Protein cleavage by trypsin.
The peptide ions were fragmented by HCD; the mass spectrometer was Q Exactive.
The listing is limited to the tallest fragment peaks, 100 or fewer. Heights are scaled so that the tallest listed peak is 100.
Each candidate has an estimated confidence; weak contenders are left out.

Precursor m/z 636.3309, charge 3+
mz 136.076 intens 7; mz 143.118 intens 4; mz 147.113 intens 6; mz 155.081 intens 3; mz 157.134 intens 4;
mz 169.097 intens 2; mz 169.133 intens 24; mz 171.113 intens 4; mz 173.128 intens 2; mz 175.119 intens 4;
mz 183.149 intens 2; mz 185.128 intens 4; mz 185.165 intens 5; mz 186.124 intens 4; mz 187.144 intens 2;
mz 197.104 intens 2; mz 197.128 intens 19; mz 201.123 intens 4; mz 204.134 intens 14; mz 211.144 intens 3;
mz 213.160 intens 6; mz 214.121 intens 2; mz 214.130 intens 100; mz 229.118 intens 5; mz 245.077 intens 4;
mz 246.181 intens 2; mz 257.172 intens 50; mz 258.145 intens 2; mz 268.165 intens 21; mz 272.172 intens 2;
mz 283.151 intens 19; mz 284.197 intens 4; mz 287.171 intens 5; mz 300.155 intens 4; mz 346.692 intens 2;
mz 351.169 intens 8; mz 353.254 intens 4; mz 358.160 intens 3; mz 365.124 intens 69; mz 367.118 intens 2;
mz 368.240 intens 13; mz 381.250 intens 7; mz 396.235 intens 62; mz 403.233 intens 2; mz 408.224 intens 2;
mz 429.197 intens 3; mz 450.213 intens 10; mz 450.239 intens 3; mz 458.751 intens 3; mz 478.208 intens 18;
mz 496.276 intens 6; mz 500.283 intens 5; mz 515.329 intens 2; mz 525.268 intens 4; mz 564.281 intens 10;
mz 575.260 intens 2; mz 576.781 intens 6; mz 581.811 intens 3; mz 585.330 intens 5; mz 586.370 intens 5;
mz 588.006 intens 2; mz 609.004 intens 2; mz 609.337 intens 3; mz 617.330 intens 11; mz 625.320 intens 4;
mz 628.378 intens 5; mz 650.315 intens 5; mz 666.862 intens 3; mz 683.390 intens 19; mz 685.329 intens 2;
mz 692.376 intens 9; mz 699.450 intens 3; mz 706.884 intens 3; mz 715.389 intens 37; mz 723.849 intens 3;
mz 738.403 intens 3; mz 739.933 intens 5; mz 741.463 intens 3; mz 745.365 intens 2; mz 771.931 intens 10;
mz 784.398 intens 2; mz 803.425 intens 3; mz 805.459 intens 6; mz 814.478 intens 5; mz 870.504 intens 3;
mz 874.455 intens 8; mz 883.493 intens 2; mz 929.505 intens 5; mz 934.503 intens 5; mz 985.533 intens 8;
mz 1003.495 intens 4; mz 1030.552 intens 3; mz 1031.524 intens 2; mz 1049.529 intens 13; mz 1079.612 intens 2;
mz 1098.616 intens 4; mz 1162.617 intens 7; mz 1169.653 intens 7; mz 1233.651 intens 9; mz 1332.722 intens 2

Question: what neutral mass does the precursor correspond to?
That works out to 1905.971 Da: (m/z − 1.00728) × 3.

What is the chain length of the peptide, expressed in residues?
Residues: 17.

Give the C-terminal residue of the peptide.
Lysine, i.e. K.

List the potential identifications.
RGC(triox)LPVALDELKNVM(ox)GK
Confidence: 0.90

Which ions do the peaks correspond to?
m/z 147.113: y1 +K
m/z 204.134: y2 +G
m/z 351.169: y3 +M(ox)
m/z 450.239: y4 +V
m/z 564.281: y5 +N
m/z 692.376: y6 +K
m/z 346.692: y6²⁺
m/z 805.459: y7 +L
m/z 403.233: y7²⁺
m/z 934.503: y8 +E
m/z 1049.529: y9 +D
m/z 525.268: y9²⁺
m/z 1162.617: y10 +L
m/z 581.811: y10²⁺
m/z 1233.651: y11 +A
m/z 617.330: y11²⁺
m/z 1332.722: y12 +V
m/z 666.862: y12²⁺
m/z 715.389: y13²⁺ +P
m/z 771.931: y14²⁺ +L
m/z 214.130: b2 +RG
m/z 365.124: b3 +C(triox)
m/z 478.208: b4 +L
m/z 575.260: b5 +P
m/z 745.365: b7 +VA
m/z 186.124: y2-H2O
m/z 287.171: y3-CH4SO
m/z 500.283: y5-CH4SO
m/z 628.378: y6-CH4SO
m/z 741.463: y7-CH4SO
m/z 870.504: y8-CH4SO
m/z 458.751: y8-H2O²⁺
m/z 985.533: y9-CH4SO
m/z 1031.524: y9-H2O
m/z 1098.616: y10-CH4SO
m/z 1169.653: y11-CH4SO
m/z 585.330: y11-CH4SO²⁺
m/z 683.390: y13-CH4SO²⁺
m/z 739.933: y14-CH4SO²⁺
m/z 197.104: b2-NH3
m/z 450.213: a4
m/z 143.118: internal-VA-CO
m/z 157.134: internal-AL-CO
m/z 169.133: internal-PV-CO
m/z 171.113: internal-VA
m/z 183.149: internal-LP-CO
m/z 185.128: internal-AL
m/z 197.128: internal-PV
m/z 201.123: internal-LD-CO
m/z 211.144: internal-LP
m/z 229.118: internal-LD
m/z 245.077: internal-DE
m/z 268.165: internal-PVA
m/z 284.197: internal-VAL
m/z 300.155: internal-ALD
m/z 358.160: internal-LDE
m/z 381.250: internal-LPVA
m/z 429.197: internal-ALDE
m/z 496.276: internal-PVALD
m/z 625.320: internal-PVALDE

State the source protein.
Aldehyde-alcohol dehydrogenase (Cthe_0423, A3DCI2, Acetivibrio thermocellus), residues 470 to 486.